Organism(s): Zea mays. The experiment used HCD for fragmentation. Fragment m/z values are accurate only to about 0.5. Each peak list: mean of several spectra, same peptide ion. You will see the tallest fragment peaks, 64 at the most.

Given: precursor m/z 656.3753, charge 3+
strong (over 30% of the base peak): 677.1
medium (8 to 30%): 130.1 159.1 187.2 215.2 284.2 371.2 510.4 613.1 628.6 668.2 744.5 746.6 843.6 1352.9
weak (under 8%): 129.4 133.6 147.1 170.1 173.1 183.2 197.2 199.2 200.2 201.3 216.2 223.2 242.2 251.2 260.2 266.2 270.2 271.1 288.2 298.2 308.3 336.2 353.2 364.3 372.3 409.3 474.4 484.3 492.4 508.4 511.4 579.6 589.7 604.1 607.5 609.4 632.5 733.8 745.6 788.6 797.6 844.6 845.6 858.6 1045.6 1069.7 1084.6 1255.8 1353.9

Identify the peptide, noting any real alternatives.
WTTLIPPITVVHVPEHK
Posterior probability: 99%
Alternative assignments: none

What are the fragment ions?
y12++ = 677.1 | y4 = 510.4 | imm(W) = 159.1 | y6 = 746.6 | y12-H2O++ = 668.2 | y11++ = 628.6 | b3-H2O = 371.2 | y12 = 1352.9 | y2 = 284.2 | y1-NH3 = 130.1 | y11 = 1255.8 | y7 = 845.6 | y9 = 1045.6 | a2 = 260.2 | y1 = 147.1 | y2-H2O = 266.2 | y12 13C = 1353.9 | y5 = 609.4 | y4-H2O = 492.4 | b2 = 288.2 | b4-H2O = 484.3 | y4 13C = 511.4 | b2-H2O = 270.2 | b3-H2O 13C = 372.3 | a4 = 474.4